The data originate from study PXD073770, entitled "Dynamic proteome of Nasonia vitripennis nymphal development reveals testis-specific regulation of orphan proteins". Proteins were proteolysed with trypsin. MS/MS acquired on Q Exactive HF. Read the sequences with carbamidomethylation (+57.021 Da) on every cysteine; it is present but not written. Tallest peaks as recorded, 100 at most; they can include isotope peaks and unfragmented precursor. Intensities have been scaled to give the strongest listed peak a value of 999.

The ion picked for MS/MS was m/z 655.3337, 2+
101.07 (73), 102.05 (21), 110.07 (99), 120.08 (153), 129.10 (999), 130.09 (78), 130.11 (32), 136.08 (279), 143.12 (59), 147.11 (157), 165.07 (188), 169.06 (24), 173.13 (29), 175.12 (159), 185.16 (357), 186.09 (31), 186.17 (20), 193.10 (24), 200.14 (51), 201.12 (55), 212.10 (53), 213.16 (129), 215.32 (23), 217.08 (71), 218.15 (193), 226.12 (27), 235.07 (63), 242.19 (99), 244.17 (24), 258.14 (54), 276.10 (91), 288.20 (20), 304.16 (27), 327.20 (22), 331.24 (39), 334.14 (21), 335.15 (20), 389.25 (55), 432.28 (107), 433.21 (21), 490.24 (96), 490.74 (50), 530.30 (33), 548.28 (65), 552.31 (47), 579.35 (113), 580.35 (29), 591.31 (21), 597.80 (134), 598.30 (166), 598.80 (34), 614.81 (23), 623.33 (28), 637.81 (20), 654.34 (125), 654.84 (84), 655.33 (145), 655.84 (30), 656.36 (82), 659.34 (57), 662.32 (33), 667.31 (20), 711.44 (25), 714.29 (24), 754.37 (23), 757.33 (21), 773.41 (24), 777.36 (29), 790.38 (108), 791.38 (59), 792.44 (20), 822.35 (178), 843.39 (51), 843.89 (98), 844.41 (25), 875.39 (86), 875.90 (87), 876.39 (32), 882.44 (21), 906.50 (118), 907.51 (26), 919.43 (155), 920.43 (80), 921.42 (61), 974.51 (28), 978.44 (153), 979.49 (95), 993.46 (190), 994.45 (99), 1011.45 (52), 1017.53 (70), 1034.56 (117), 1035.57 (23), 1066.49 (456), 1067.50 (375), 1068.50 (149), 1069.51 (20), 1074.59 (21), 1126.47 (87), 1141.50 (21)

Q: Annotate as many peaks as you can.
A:
| m/z | ion |
|---|---|
| 147.11 | y(1) |
| 218.15 | y(2) |
| 331.24 | y(3) |
| 432.28 | y(4) |
| 579.35 | y(5) |
| 906.50 | y(8) |
| 1034.56 | y(9) |
| 276.10 | b(2) |
| 129.10 | y(1)-H2O |
| 130.09 | y(1)-NH3 |
| 200.14 | y(2)-H2O |
| 201.12 | y(2)-NH3 |
| 1017.53 | y(9)-NH3 |
| 212.10 | b(2)-CH4SO |
| 714.29 | b(6)-NH3 |
| 623.33 | p-CH4SO++ |
| 101.07 | imm(Q) |
| 120.08 | imm(F) |
| 130.11 | y(1)-H2O iso1 |
| 907.51 | y(8) iso1 |
| 1035.57 | y(9) iso1 |

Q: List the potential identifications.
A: M(ox)QQNNVFTIAK
Chance of being right: 0.99

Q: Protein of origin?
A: AP complex subunit beta (A0A7M7IQT8), residues 861 to 871; it is shared, with other genes numbering 1.

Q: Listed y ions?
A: y1, y2, y3, y4, y5, y8 and y9.

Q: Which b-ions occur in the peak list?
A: b2.